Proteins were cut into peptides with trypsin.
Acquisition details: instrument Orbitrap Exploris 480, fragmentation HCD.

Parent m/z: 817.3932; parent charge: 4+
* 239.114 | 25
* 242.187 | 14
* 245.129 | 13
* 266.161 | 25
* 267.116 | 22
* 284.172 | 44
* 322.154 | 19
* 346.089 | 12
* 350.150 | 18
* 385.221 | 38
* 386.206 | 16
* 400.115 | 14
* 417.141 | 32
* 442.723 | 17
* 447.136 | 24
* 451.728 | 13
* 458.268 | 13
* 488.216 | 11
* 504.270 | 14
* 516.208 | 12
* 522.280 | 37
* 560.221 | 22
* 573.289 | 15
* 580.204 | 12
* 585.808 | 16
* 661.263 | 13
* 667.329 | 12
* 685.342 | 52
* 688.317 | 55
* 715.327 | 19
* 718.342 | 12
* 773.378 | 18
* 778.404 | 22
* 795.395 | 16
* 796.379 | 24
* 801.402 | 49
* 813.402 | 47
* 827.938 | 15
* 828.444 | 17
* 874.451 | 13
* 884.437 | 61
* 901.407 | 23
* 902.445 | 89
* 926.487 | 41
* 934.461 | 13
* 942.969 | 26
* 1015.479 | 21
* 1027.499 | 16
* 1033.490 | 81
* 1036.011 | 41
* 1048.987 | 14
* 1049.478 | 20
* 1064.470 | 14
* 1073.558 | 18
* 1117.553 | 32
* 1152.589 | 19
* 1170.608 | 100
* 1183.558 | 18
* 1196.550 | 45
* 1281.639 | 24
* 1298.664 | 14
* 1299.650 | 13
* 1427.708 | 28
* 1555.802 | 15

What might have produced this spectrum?
KITDDDLTMYWDDVKEQPFLQYHTHK, 99%

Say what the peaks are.
239.114 → internal HT
242.187 → b2
245.129 → internal PF
266.161 → y2-H2O
284.172 → y2
322.154 → internal YW-CO
346.089 → internal DDD
350.150 → internal YW
385.221 → y3
386.206 → internal KEQ
417.141 → internal WDD
442.723 → b8-H2O 2+
447.136 → internal TDDD
451.728 → b8 2+
504.270 → y4-H2O
516.208 → internal WDDV
522.280 → y4
573.289 → b5
580.204 → internal YWDD
585.808 → y9 2+
667.329 → y5-H2O
685.342 → y5
688.317 → b6
778.404 → y12 2+
795.395 → y6-H2O
796.379 → y6-NH3
801.402 → b7
813.402 → y6
827.938 → y13 2+
828.444 → y13 2+ isotope
874.451 → a8
884.437 → b8-H2O
902.445 → b8
926.487 → y7
934.461 → y15-NH3 2+
942.969 → y15 2+
1015.479 → b9-H2O
1027.499 → y16-NH3 2+
1033.490 → b9
1036.011 → y16 2+
1048.987 → b17 2+
1073.558 → y8
1152.589 → y9-H2O
1170.608 → y9
1196.550 → b10
1281.639 → y10-NH3
1298.664 → y10
1427.708 → y11
1555.802 → y12